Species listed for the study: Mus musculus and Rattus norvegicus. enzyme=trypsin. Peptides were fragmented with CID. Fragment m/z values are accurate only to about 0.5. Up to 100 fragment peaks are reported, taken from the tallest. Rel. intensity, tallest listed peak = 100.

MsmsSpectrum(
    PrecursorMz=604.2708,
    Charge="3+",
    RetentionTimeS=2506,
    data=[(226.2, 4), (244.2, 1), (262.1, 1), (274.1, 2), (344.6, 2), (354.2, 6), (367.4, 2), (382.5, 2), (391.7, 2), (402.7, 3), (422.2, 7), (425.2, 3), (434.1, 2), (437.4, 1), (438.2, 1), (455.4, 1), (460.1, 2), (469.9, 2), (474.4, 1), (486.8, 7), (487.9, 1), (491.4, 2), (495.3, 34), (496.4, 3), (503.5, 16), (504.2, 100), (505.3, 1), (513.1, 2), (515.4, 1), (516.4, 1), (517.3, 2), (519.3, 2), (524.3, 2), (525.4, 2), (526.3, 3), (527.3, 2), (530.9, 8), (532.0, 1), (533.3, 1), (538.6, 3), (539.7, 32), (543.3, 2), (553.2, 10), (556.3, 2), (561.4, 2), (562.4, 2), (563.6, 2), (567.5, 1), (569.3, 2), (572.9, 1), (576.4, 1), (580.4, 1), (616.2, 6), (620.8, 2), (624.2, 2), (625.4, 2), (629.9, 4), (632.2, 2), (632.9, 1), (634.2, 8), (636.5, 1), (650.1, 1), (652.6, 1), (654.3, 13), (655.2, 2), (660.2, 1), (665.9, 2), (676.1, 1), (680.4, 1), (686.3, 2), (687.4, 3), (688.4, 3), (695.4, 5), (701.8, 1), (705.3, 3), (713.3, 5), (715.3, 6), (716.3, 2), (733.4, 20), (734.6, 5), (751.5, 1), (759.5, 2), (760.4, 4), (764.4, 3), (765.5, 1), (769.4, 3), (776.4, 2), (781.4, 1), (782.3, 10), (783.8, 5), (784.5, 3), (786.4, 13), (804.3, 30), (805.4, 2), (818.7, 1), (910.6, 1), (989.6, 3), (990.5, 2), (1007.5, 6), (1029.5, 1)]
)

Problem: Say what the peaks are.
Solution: {"422.2": "y3 +C[Carbamidomethyl]SR", "553.2": "y4 +M", "654.3": "y5 +T", "782.3": "y6 +Q", "1007.5": "y8 +PQ", "504.2": "y8²⁺", "539.7": "y9²⁺ +A", "769.4": "y13²⁺", "434.1": "b3 +C[Carbamidomethyl]IC[Carbamidomethyl]", "634.2": "b5 +TV", "733.4": "b6 +V", "804.3": "b7 +A", "402.7": "b7²⁺", "695.4": "b12²⁺", "764.4": "y6-H2O", "495.3": "y8-H2O²⁺", "530.9": "y9-H2O²⁺", "760.4": "y13-H2O²⁺", "616.2": "b5-H2O", "715.3": "b6-H2O", "786.4": "b7-H2O", "705.3": "a6", "655.2": "y5 M+1", "716.3": "b6-H2O M+1", "765.5": "y6-H2O M+1", "805.4": "b7 M+1"}

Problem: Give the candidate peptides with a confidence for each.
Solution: C[Carbamidomethyl]IC[Carbamidomethyl]TVVAPQQTMC[Carbamidomethyl]SR
Estimated probability: 99%

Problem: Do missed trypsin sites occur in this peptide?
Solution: No site was missed.

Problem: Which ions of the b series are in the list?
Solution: b3, b5, b6, b7 and b12.